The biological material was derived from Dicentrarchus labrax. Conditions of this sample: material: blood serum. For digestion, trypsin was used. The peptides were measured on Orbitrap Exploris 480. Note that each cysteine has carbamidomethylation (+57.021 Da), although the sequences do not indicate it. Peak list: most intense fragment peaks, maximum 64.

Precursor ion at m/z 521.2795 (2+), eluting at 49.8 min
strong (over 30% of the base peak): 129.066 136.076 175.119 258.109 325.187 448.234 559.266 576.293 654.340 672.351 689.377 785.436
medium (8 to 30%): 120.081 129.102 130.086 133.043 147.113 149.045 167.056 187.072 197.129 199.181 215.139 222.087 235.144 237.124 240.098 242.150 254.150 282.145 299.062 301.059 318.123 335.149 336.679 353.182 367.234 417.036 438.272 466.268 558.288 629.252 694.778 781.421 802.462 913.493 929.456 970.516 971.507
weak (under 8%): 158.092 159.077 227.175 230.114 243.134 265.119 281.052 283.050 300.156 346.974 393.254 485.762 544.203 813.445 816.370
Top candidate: AGQ[Ammonia-loss]LLQLCR (0.90)
Mass error: +0.7 ppm
Intensity explained: 60%
Cleavages seen: 8 of 8
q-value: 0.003
Observed mass: 1040.544 Da
Matched peaks:
* 576.293 = y4
* 689.377 = y5
* 559.266 = y4-NH3
* 448.234 = y3
* 325.187 = a4
* 129.066 = b2
* 175.119 = y1
* 672.351 = y5-NH3
* 785.436 = y6-NH3
* 913.493 = y7
* 335.149 = y2
* 438.272 = a5
* 353.182 = b4
* 199.181 = int(LL-CO)
* 240.098 = b3
* 802.462 = y6
* 318.123 = y2-NH3
* 970.516 = y8
* 242.150 = int(LQ)
* 282.145 = int(GQ[Ammonia-loss]L)
* 466.268 = b5
* 222.087 = b3-H2O
* 133.043 = immonium C(cam)
* 336.679 = y5-NH3(2+)
* 227.175 = int(LL)
* 485.762 = y8(2+)
* 158.092 = y1-NH3